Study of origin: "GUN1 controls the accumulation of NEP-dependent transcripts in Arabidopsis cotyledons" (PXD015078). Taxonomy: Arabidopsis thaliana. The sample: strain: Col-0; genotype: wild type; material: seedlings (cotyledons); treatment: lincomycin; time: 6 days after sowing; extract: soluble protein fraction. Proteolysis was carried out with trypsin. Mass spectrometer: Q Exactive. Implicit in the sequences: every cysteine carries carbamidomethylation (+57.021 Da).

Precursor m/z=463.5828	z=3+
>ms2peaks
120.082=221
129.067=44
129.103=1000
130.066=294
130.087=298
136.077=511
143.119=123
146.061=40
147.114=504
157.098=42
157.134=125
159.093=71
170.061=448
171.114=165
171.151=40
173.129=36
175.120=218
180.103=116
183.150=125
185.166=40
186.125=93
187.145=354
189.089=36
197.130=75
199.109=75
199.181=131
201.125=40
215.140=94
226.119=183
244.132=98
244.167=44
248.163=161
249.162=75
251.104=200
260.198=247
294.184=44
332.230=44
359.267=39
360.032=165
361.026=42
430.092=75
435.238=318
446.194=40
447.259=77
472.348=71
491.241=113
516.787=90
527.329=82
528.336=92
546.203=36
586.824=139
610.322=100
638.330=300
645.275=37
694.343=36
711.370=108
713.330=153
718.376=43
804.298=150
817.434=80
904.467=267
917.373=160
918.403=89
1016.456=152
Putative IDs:
1. IGADKSDDDLVIK (99%)
Modifications: none | Monoisotopic mass: 1387.7195 Da | Mass error: +5.1 ppm | Intensity explained: 34% | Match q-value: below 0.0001 | From protein: Methylthioribose kinase (MTK, Q9C6D2) | Position in protein: 28-40 | Protein's organism: Arabidopsis thaliana
Assignments: 129.103 = y(1)-H2O, 130.087 = y(1)-NH3, 143.119 = a(2), 147.114 = y(1), 171.114 = b(2), 260.198 = y(2), 359.267 = y(3), 446.194 = internal DKSD, 472.348 = y(4), 516.787 = y(9) 2+, 638.330 = y(12) 2+, 817.434 = y(7), 904.467 = y(8)